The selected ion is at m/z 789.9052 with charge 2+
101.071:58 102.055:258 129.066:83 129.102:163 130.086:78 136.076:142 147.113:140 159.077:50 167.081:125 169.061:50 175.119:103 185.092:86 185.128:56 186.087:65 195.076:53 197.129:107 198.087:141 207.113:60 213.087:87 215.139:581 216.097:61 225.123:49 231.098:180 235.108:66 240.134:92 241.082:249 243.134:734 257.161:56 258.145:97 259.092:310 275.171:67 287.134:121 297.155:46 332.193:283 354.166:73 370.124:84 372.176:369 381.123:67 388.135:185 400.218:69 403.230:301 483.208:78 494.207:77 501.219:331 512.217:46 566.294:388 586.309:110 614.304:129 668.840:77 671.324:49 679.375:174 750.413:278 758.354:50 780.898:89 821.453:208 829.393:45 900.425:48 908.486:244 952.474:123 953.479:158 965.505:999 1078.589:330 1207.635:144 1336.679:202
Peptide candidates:
  IEEELGSAAIYAGQK	0.99
Modifications: none
Mass error: +1.4 ppm
Bonds covered: 13 of 14
Observed mass: 1577.796 Da
Order not fixed by the main ion series: I1-E2
Labelled peaks: 101.071 [Imm-Q] | 102.055 [Imm-E] | 129.066 [AG internal] | 129.102 [y1-H2O] | 130.086 [y1-NH3] | 136.076 [Imm-Y] | 147.113 [y1] | 159.077 [SA internal] | 185.128 [AI internal] | 186.087 [GQ internal] | 198.087 [GSA-H2O internal] | 207.113 [YA-CO internal] | 215.139 [a2] | 216.097 [GSA internal] | 225.123 [b2-H2O] | 231.098 [EE-CO internal] | 235.108 [YA internal] | 241.082 [EE-H2O internal] | 243.134 [b2] | 257.161 [y2-H2O] | 258.145 [y2-NH3] | 259.092 [EE internal] | 275.171 [y2] | 287.134 [GSAA internal] | 332.193 [y3] | 354.166 [b3-H2O] | 370.124 [EEE-H2O internal] | 372.176 [b3] | 388.135 [EEE internal] | 403.230 [y4] | 483.208 [b4-H2O] | 501.219 [b4] | 566.294 [y5] | 586.309 [a5] | 614.304 [b5] | 668.840 [y13^2] | 671.324 [b6] | 679.375 [y6] | 750.413 [y7] | 758.354 [b7] | 780.898 [p-H2O^2] | 821.453 [y8] | 829.393 [b8] | 900.425 [b9] | 908.486 [y9] | 965.505 [y10] | 1078.589 [y11] | 1207.635 [y12] | 1336.679 [y13]

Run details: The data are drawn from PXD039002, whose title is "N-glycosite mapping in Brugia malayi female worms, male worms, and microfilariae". The sample was sourced from Brugia malayi. Sample conditions: material: whole worms; time: adult male; treatment: PNGase F deglycosylation in 18O water; extract: total tryptic peptides (no enrichment). Digestion of the proteins employed trypsin. The instrument in this experiment was Q Exactive.